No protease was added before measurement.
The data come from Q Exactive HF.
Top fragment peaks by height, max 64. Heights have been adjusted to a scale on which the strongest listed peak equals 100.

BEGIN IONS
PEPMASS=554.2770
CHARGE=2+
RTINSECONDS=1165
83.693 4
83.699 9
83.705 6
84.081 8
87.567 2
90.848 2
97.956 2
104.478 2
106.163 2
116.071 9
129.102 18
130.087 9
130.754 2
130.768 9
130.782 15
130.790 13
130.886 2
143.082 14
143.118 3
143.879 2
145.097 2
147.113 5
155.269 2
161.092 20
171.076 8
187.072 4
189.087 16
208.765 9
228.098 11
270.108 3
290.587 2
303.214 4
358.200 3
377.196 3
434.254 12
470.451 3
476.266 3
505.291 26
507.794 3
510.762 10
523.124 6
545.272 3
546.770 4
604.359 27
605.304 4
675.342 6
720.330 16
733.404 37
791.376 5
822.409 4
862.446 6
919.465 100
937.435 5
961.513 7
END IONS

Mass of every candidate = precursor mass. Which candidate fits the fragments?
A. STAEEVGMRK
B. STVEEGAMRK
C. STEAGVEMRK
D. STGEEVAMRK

D
Compare the matched b and y ions: 6 for A, 7 for B, 6 for C and 10 for D.

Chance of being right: 99%
Ions assigned: 147.113 = y1, 303.214 = y2, 434.254 = y3, 505.291 = y4, 604.359 = y5, 733.404 = y6, 862.446 = y7, 919.465 = y8, 510.762 = y9++, 189.087 = b2, 129.102 = y1-H2O, 130.087 = y1-NH3, 358.200 = y6-H2O++, 171.076 = b2-H2O, 228.098 = b3-H2O, 161.092 = a2, 545.272 = precursor-H2O++, 187.072 = int. GE, 84.081 = imm K-NH3